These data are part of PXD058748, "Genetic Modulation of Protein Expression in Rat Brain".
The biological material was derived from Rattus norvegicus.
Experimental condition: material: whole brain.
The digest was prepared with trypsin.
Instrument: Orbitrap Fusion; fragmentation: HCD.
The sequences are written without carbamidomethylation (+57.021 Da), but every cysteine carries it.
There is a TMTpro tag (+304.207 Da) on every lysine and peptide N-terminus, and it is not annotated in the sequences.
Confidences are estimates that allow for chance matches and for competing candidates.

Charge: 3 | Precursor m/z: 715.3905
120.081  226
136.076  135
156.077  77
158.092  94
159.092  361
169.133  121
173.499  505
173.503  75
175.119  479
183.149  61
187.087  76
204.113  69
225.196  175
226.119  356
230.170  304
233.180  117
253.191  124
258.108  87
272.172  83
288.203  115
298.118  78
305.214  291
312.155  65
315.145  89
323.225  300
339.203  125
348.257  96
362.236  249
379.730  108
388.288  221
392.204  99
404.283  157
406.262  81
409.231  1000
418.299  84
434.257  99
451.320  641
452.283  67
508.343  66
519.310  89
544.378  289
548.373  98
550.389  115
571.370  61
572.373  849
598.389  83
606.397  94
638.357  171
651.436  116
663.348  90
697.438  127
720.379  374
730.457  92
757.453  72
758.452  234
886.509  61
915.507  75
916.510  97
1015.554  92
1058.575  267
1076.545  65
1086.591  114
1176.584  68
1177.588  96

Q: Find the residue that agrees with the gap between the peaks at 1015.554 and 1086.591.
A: The separation is 71.037, consistent with alanine (A) at residue mass 71.037.

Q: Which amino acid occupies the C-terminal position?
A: Arginine, symbol R.

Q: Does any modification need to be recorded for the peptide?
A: No modification to report.

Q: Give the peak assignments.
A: y(1) +R (175.119); y(3) +PH (409.231); y(6) +PVD (720.379); y(9) +PQL (1058.575); b(1) +G (362.236); b(3) +PI (572.373); b(4) +W (758.452); b(5) +Q (886.509); b(6) +E (1015.554); b(7) +A (1086.591); y(1)-NH3 (158.092); y(3)-NH3 (392.204); a(3) (544.378); a(4) (730.457); internal PVD (312.155); internal PQL (339.203); imm(W) (159.092); cleaved tag (305.214)

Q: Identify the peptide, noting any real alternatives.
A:
1. GPIWQEAPQLPVDPHR, 99%